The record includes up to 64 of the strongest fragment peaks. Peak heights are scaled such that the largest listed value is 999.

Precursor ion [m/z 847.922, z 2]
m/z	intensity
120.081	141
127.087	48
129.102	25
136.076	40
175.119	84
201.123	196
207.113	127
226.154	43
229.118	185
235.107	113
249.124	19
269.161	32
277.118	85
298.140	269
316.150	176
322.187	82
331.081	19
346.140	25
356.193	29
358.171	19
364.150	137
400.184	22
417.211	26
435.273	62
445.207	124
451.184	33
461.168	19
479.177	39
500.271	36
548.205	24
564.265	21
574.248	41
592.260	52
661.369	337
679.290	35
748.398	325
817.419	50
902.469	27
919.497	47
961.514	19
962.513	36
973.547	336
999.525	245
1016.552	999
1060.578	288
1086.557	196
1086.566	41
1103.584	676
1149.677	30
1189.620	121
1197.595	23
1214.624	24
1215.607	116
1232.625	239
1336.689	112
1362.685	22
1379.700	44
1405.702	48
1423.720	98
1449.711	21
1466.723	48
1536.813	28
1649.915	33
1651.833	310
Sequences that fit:
1. DLSFESPK(carb)SPEIFR (confidence 90%)
PTMs: carbamylation on K8
Chemical formula: C76H115N19O25
Theoretical neutral mass: 1693.8312 Da
Bonds covered: 11 of 13
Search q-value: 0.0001
Species: Pseudomonas aeruginosa
Precursor neutral mass: 1693.829 Da
Order taken from the database: D1-L2, P10-E11
Matched peaks:
mz,ion
1016.552,y8
1103.584,y9
661.369,y5
748.398,y6
298.140,b3-H2O
999.525,y8-NH3
1232.625,y10
201.123,a2
1086.557,y9-NH3
229.118,b2
316.150,b3
120.081,imm(F)
364.150,internal-SFE
207.113,internal-SF-CO
445.207,b4-H2O
1215.607,y10-NH3
235.107,internal-SF
277.118,internal-FE
175.119,y1
322.187,y2
435.273,y3
592.260,b5
1466.723,y12
919.497,y7
1379.700,y11
574.248,b5-H2O
500.271,y8-NH3^2+
679.290,b6
451.184,internal-SFES
269.161,internal-PK(carb)
356.193,internal-SPK(carb)
902.469,y7-NH3
346.140,internal-SFE-H2O
1214.624,y10-H2O
1449.711,y12-NH3
564.265,a5
249.124,internal-FE-CO

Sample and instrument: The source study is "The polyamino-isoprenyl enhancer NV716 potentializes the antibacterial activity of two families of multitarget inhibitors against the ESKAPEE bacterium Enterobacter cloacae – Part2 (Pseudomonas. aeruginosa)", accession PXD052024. organism=Pseudomonas aeruginosa BWHPSA046. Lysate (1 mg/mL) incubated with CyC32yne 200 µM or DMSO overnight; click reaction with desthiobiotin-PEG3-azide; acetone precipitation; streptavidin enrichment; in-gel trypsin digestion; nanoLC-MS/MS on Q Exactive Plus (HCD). The digest was prepared with trypsin. The instrument in this experiment was Q Exactive Plus. Peaks come from MaxQuant's processed lists, in which most multiply charged fragments are given as 1+.